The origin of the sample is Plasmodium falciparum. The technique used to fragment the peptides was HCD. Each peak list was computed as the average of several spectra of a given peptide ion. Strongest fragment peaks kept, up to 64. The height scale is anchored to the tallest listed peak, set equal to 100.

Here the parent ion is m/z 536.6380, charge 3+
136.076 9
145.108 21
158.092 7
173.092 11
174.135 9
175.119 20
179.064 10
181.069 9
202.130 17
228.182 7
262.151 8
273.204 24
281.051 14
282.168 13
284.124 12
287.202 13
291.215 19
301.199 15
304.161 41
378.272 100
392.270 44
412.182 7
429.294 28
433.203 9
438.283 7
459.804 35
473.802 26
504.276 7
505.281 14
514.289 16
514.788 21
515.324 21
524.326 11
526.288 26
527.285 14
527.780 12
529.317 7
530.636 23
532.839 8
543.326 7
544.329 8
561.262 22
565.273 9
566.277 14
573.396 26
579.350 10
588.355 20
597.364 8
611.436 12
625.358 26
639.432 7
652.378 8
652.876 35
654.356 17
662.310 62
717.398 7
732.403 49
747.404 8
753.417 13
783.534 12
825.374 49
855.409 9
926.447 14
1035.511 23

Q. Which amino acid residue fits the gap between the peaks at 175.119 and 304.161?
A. With a residue mass of 129.043, glutamate (E) matches the gap of 129.042.

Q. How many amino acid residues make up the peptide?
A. Its length is 11 residues.

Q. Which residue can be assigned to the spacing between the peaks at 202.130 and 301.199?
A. The spacing of 99.069 matches valine (V), whose residue mass is 99.068.

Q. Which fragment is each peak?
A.
  175.119 y1 +R
  304.161 y2 +E
  433.203 y3 +E
  561.262 y4 +Q
  662.310 y5 +T
  825.374 y6 +Y
  1035.511 y8 +PI
  654.356 y9^2 +K[iTRAQ4plex]
  202.130 b1 +[iTRAQ4plex]-G
  301.199 b2 +V
  573.396 b3 +K[iTRAQ4plex]
  287.202 b3^2
  783.534 b5 +PI
  392.270 b5^2
  473.802 b6^2 +Y
  524.326 b7^2 +T
  588.355 b8^2 +Q
  652.876 b9^2 +E
  717.398 b10^2 +E
  158.092 y1-NH3
  515.324 b7-H2O^2
  579.350 b8-H2O^2
  174.135 a1
  273.204 a2
  530.636 p-H2O^3
  136.076 immonium Y
  145.108 tag ion

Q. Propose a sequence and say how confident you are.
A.
1) [iTRAQ4plex]-GVK[iTRAQ4plex]PIYTQEER - secure, 99%

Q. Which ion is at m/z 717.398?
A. The peak at m/z 717.398 is b10^2: the first 10 residues (GVKPIYTQEE), charge 2+.

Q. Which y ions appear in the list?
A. y1, y2, y3, y4, y5, y6, y8 and y9.

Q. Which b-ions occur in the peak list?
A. b1, b2, b3, b5, b6, b7, b8, b9 and b10.